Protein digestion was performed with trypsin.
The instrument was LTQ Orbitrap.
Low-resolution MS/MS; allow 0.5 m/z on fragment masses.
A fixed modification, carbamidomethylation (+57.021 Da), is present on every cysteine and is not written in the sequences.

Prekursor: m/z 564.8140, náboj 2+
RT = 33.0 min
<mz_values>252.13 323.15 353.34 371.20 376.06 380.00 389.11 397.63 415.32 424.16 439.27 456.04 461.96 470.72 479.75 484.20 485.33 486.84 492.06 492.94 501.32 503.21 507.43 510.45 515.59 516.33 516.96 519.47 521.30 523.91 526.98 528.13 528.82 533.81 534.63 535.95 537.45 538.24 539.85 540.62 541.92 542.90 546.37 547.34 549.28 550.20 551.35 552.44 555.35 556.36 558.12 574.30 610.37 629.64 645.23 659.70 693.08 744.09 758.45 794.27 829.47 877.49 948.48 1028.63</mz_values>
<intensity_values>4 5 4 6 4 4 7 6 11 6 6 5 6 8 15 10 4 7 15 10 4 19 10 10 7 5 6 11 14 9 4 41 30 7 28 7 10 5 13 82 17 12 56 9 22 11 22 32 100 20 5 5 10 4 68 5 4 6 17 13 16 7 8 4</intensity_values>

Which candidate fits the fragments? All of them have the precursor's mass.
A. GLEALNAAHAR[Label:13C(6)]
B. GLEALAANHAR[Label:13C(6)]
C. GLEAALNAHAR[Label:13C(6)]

Candidate B. b and y ions matched: 15 for A, 18 for B and 14 for C.

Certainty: 99%
Assignments: b6 (555.35), y6 (645.23), b6 iso1 (556.36), y4 (503.21), y7 (758.45), y8 (829.47), y9^2 (479.75), y8^2 (415.32), b5 (484.20), b10 (948.48), y3 (389.11), b9 (877.49), y5 (574.30), y6^2 (323.15), y2 (252.13)